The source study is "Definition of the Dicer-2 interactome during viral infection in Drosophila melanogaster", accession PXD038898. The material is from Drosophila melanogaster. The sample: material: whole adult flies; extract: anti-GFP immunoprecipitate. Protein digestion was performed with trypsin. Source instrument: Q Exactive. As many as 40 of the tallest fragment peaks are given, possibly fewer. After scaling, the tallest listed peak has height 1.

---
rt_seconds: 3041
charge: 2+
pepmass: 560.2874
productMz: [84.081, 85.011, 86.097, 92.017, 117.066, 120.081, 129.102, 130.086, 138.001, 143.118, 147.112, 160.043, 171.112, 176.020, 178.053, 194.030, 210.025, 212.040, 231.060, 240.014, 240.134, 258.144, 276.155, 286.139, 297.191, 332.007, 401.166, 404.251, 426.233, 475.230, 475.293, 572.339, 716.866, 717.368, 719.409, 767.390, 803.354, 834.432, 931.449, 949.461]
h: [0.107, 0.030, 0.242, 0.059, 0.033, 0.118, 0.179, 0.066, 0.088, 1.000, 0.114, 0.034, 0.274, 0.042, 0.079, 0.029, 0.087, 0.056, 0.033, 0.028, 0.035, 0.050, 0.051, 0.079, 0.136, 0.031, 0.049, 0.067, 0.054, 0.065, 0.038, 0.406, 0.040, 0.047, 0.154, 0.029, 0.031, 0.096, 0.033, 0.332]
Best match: GLDDFPAKEK [99%]
Modified residues: none; Monoisotopic mass: 1118.5608 Da; Error: -0.5 ppm; Matched intensity: 82%; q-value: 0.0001; Residues the ladder does not order: G1-L2, P6-A7
Peak labels: immonium K-NH3 at 84.081, immonium L/I at 86.097, immonium F at 120.081, y1-H2O at 129.102, y1-NH3 at 130.086, a2 at 143.118, y1 at 147.112, b2 at 171.112, int DD at 231.060, a3 at 258.144, y2 at 276.155, b3 at 286.139, int PAK at 297.191, b4 at 401.166, y3 at 404.251, int PAKE at 426.233, y8++ at 475.230, y5 at 572.339, y6 at 719.409, y7 at 834.432, y8-H2O at 931.449, y8 at 949.461